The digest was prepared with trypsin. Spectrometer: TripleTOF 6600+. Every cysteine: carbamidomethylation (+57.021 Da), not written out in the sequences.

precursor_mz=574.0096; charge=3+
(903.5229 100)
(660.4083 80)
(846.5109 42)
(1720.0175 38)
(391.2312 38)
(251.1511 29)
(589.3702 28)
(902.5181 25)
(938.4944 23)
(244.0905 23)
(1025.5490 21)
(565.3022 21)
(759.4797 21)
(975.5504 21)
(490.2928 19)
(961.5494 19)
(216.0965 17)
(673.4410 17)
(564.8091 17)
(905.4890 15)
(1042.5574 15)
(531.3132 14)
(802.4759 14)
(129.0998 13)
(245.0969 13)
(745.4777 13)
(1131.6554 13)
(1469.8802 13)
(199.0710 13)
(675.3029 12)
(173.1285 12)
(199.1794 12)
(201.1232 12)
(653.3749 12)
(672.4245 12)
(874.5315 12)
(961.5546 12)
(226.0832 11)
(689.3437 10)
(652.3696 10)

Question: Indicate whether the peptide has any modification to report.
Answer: No, none to report.

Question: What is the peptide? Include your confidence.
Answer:
1. LHVKPAVESVAVVPFK, 99%

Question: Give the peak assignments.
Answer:
251.15 b2
391.23 y3
589.37 y5
660.41 y6
745.48 b7
759.48 y7
846.51 y8
961.55 b9
975.55 y9
1131.66 b11
1469.88 y14
1720.02 prec

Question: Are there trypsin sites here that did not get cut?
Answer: No missed cleavages.